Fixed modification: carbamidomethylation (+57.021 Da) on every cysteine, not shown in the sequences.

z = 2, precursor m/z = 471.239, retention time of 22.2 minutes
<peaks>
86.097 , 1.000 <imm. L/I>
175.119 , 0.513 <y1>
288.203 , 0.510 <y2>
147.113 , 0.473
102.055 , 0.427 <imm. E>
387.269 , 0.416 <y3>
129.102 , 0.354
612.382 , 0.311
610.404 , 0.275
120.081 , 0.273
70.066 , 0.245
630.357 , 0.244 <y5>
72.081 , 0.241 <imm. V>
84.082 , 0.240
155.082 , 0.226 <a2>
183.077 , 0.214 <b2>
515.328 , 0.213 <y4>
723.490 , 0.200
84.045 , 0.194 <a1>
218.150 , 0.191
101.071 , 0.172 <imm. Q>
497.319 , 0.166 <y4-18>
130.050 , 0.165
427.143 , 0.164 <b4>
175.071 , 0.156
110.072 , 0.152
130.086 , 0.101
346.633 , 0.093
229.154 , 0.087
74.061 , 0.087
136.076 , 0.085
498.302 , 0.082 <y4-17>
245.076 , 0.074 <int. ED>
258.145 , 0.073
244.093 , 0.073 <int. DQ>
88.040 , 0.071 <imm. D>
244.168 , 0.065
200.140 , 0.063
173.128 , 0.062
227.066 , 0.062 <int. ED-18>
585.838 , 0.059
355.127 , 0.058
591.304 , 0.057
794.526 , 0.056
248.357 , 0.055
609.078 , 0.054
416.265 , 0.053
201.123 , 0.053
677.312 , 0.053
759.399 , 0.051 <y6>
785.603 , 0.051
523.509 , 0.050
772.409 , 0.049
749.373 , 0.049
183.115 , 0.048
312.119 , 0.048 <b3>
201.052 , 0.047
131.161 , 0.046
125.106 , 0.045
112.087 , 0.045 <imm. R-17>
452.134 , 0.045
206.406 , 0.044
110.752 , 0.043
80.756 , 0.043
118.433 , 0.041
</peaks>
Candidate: (pyro)-QAEDQVLR
Confidence: 99%
Alternatives: nothing close
Bond coverage: 6 of 7; Protein match: [F-actin]-monooxygenase MICAL1 (MICAL1, Q8TDZ2); Species: Homo sapiens

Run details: Sample organism: Homo sapiens. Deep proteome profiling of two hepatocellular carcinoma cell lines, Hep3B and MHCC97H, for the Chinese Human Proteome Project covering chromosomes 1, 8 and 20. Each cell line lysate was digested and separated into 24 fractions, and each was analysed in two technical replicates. The sample: run type: fraction series; strain: Hep3B; material: cells; health: hepatocellular carcinoma; method: Q Exactive, data-dependent LC-MS/MS; fraction: fraction 15. The experiment used HCD for fragmentation.